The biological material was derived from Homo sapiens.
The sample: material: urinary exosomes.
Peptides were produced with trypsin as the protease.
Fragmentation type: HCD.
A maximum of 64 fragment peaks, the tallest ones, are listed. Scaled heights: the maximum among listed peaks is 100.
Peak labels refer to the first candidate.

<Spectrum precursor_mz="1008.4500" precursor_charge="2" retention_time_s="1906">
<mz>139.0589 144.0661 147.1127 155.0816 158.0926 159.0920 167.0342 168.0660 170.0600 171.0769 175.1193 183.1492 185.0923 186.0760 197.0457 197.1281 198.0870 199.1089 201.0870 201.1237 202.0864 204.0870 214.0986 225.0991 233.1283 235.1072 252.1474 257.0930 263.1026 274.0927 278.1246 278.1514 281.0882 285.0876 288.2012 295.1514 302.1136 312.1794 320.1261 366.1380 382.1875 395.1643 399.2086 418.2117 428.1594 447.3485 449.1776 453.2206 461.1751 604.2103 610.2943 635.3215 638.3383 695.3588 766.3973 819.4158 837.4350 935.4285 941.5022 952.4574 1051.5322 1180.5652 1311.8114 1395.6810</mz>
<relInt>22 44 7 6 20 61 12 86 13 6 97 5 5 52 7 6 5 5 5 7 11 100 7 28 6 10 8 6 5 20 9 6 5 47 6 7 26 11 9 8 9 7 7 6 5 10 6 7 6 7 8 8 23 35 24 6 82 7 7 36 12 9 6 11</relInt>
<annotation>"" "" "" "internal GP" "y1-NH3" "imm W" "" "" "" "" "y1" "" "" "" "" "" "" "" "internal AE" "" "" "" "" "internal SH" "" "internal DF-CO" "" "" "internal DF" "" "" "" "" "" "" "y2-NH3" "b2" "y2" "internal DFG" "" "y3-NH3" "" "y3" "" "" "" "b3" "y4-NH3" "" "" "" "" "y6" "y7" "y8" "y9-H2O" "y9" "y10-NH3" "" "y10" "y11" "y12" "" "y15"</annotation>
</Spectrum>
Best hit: WDFGDGSAEVDAAGPAASHR, probability 99%
Modifications: none
Elemental formula: C86H122N26O31
Monoisotopic mass: 2014.8769 Da
Share of listed intensity explained: 48%
Protein match: Polycystin-1 (PKD1, P98161)
Species: Homo sapiens
Observed mass: 2014.885 Da
Residues the ladder does not order: W1-D2, G4-D5, G6-A8, P15-A17